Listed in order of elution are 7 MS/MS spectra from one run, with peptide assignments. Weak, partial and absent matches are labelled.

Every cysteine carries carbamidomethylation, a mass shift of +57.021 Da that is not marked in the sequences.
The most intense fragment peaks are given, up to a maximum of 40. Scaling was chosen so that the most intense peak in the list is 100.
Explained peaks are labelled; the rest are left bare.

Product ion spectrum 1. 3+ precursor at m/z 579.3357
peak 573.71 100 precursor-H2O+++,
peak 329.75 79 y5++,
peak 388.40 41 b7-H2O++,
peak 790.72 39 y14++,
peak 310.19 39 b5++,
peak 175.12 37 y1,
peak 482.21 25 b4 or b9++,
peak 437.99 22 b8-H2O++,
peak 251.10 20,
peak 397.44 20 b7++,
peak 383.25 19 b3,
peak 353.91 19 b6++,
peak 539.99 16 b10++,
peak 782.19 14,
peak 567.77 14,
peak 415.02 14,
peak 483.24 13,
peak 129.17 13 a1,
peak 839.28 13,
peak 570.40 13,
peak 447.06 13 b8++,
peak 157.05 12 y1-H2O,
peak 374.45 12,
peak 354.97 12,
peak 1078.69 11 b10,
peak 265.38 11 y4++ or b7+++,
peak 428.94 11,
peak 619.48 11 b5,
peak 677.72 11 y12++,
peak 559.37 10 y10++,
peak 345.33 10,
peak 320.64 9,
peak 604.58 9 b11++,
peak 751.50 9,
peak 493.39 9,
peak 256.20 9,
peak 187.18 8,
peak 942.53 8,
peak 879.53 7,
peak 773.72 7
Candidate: RLIVHSSVADEVVRR - 99%
Mods: none
Elemental formula: C74H130N26O22
Monoisotopic mass: 1734.9853 Da
From protein: aldehyde dehydrogenase (NAD(+)) (pcd, I7G4T8)
Residues: 321-335
Species: Mycolicibacterium smegmatis
Residues the ladder does not order: V4-H5, A9-D10, V12-R14

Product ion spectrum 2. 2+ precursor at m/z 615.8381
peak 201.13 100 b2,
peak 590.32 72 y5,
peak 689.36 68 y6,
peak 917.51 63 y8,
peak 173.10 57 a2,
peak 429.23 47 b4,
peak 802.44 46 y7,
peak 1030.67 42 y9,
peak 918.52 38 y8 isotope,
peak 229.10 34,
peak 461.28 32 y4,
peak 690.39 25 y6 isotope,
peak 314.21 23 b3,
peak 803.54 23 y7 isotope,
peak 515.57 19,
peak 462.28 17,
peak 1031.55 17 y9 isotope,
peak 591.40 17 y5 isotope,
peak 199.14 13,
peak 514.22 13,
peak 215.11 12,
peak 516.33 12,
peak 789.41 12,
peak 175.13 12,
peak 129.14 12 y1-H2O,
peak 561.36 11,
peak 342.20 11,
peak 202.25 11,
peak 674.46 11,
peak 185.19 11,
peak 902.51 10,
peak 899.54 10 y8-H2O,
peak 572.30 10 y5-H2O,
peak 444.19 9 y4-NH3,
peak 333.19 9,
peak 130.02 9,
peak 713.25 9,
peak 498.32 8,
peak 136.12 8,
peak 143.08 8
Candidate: AELDLVESARK - 99%
Mods: none
Elemental formula: C52H91N15O19
Monoisotopic mass: 1229.6616 Da
From protein: Phosphoenolpyruvate carboxylase (ppc, A0QWX4)
Residues: 607-617
Species: Mycolicibacterium smegmatis
Residues the ladder does not order: A1-E2, S8-K11

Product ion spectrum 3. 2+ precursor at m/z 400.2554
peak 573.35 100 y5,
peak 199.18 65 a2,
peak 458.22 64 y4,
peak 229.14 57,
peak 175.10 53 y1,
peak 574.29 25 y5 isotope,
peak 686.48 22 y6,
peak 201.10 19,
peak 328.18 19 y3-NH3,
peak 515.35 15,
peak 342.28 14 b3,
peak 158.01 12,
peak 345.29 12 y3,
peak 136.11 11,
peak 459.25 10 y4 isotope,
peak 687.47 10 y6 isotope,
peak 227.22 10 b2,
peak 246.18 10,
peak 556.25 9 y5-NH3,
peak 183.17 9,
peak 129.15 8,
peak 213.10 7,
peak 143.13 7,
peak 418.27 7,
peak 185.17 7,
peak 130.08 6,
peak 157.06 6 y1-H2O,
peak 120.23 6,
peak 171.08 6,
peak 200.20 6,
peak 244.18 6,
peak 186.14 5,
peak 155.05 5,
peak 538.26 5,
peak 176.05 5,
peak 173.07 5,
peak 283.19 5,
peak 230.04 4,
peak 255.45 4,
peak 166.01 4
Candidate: LLDLGLR - 60%; else IIDLVAR - 20%
Another sequence also explains some of the peaks.

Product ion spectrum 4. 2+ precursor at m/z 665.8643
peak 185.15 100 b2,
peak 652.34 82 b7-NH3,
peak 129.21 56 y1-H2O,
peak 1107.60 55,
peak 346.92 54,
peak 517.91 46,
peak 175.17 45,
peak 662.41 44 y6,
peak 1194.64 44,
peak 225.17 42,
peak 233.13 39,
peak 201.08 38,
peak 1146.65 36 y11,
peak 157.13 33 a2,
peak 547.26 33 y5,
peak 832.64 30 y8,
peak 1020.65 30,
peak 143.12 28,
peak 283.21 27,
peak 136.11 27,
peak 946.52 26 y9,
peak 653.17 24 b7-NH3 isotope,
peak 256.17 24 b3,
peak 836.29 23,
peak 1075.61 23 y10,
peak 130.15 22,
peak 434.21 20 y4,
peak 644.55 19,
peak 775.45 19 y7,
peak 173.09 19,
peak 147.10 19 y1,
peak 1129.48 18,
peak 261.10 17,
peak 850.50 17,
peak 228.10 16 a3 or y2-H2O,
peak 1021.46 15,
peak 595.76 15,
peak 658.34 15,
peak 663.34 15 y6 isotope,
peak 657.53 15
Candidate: LAAENGIDLSTVK - 99%
Mods: none
Elemental formula: C57H99N15O21
Monoisotopic mass: 1329.7140 Da
From protein: Dihydrolipoamide acetyltransferase component of pyruvate dehydrogenase complex (sucB, I7GD73)
Residues: 281-293
Species: Mycolicibacterium smegmatis
Residues the ladder does not order: L1-A2, S10-V12

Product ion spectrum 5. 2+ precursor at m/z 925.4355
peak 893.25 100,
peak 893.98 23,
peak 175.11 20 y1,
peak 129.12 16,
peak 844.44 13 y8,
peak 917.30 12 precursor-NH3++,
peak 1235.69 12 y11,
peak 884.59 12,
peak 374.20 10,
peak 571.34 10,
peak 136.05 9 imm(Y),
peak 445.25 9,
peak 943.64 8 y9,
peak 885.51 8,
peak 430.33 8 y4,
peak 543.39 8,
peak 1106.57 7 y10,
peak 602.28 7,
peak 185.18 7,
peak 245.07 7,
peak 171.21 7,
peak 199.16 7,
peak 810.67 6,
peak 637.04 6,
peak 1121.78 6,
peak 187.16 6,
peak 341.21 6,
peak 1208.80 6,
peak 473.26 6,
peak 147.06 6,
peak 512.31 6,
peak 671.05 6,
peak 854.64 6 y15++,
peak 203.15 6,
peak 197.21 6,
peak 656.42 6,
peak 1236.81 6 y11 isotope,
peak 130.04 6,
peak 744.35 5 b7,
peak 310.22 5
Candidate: AAPM[Oxidation]EVEYVGEVETGPR - 90%
Mods: oxidation on M4
Elemental formula: C79H124N20O29S
Monoisotopic mass: 1848.8564 Da
From protein: ATP synthase gamma chain (atpG, A0R201)
Residues: 203-219
Species: Mycolicibacterium smegmatis
Residues the ladder does not order: P3-V6, G10-E13, T14-P16

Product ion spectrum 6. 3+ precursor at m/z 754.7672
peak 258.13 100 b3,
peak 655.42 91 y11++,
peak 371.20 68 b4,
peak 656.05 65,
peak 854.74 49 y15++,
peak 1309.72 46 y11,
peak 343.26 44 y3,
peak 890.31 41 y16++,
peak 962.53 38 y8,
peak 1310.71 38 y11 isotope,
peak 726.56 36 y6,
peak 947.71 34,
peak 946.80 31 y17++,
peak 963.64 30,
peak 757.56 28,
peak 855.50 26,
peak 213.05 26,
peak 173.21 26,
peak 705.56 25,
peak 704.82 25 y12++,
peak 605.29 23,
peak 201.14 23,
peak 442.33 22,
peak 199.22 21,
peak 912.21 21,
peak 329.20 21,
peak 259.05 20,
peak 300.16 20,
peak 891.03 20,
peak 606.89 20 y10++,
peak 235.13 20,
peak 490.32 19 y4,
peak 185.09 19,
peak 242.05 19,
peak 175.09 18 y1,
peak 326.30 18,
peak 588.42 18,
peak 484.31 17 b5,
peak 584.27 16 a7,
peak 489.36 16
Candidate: SGLIIAGLEVPHLHVHVFPAR - 99%
Mods: none
Elemental formula: C106H168N30O25
Monoisotopic mass: 2261.2797 Da
Residues the ladder does not order: S1-L3, G7-E9, H12-L13, H14-V15, H16-V17, P19-A20

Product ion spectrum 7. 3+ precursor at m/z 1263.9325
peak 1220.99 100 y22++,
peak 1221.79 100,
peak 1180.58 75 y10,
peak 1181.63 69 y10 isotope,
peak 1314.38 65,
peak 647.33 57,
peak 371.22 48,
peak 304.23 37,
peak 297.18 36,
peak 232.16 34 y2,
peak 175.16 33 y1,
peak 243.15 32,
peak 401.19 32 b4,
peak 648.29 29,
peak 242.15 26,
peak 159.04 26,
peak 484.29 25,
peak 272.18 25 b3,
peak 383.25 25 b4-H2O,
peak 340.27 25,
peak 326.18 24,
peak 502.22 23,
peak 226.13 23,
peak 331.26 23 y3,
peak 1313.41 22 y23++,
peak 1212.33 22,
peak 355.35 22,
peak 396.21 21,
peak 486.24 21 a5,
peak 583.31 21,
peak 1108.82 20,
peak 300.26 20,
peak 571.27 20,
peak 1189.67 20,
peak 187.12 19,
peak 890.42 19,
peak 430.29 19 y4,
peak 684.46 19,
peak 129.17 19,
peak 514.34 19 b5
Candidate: TGIELTESMAMWPGAAVSGWYFSHPQSQYFVVGR - 90%
Mods: none
Elemental formula: C174H249N43O49S2
Monoisotopic mass: 3788.7756 Da
From protein: Methionine synthase (metH, A0QZX6)
Residues: 1179-1212
Species: Mycolicibacterium smegmatis
Residues the ladder does not order: T1-I3, T6-M11, P13-H24, P25-F30

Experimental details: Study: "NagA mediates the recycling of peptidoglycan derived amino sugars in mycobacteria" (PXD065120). The material is from Mycolicibacterium smegmatis. Conditions of this sample: material: whole cells; medium: Middlebrook 7H9; time: mid-exponential phase (OD600 0.8); genotype: wild type. The proteins were cleaved with trypsin. Mass spectrometer: Orbitrap Fusion. Expect fragment mass errors of up to 0.5 m/z.